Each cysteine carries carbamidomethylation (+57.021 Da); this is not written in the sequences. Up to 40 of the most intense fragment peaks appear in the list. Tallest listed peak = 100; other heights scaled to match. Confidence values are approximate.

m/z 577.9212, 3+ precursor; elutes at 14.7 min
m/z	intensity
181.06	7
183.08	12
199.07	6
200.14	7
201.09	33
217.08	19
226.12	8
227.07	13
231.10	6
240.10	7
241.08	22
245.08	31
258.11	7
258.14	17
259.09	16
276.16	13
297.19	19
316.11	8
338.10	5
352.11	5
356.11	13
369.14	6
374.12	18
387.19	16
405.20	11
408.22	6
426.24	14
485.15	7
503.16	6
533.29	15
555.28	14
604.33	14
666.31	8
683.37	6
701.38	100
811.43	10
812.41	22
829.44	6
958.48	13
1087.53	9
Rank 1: EAAEDEEEQPAKEEK
Reliability: 99%
Molecular formula: C70H110N18O33; Precursor error: -3.7 ppm; Bonds covered: 10 of 14; From protein: Elongation factor-1 gamma (LMXM_09_0970, E9AMU9); Residues: 233-247; Order taken from the database: E1-A2, A3-E4, D5-E6, E14-K15
Peaks accounted for:
183.08	b2-H2O
200.14	internal-AK
201.09	b2
217.08	internal-ED-CO
226.12	internal-QP
227.07	internal-ED-H2O
231.10	internal-EE-CO
240.10	internal-EQ-H2O
241.08	internal-EE-H2O
245.08	internal-ED
258.11	internal-EQ
258.14	y2-H2O
259.09	internal-EE
276.16	y2
297.19	internal-PAK
316.11	internal-AED
356.11	internal-EDE-H2O
374.12	internal-EDE
387.19	y3-H2O
405.20	y3
426.24	internal-PAKE
503.16	internal-EDEE
533.29	y4
555.28	internal-PAKEE
604.33	y5
666.31	y11(2+)
683.37	y6-H2O
701.38	y6
811.43	y7-H2O
812.41	y7-NH3
829.44	y7
958.48	y8
1087.53	y9

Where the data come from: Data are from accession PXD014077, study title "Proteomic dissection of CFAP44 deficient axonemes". Material from Leishmania mexicana MHOM/GT/2001/U1103 was analysed. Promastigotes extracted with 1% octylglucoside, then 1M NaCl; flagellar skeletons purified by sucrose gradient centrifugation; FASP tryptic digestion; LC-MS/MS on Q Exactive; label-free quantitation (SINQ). Sample conditions: strain: MHOM/GT/2001/U1103 Cas9 T7; material: flagellar skeletons (axonemes) of promastigotes; genotype: parental (Cas9 T7); extract: detergent- and salt-insoluble flagellar skeleton fraction. Protein digestion was performed with trypsin. Precursors were fragmented using HCD; instrument: Q Exactive.